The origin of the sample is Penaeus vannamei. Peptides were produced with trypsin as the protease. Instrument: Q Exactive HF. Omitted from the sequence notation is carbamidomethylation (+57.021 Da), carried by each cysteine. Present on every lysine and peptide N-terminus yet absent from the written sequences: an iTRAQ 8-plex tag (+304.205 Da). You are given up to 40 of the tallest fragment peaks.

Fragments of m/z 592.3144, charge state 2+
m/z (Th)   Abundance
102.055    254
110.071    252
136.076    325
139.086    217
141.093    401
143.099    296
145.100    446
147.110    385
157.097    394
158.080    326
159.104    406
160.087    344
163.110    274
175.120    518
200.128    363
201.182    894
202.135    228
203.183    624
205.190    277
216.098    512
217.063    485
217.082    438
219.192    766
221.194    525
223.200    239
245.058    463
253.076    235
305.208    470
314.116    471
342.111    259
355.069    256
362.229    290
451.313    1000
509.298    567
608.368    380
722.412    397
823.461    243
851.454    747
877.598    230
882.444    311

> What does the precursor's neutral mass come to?
It comes to 1182.614 Da, via (m/z − 1.00728) × 2.

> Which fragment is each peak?
b1 +G = 362.229 | b2 +F = 509.298 | b3 +V = 608.368 | b4 +N = 722.412 | b5 +E = 851.454 | y1-18 = 102.055 | y2-18 = 216.098 | y2-17 = 217.082 | a5 = 823.461

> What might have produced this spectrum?
GFVNEVNT, high

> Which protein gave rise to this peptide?
Putative filamin-A isoform X3 (C7M84_021887, A0A423U897), residues 840 to 847.

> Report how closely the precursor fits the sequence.
The expected m/z is 592.3167, making the error -3.8 ppm.

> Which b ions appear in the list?
b1, b2, b3, b4 and b5.

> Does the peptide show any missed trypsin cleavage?
No.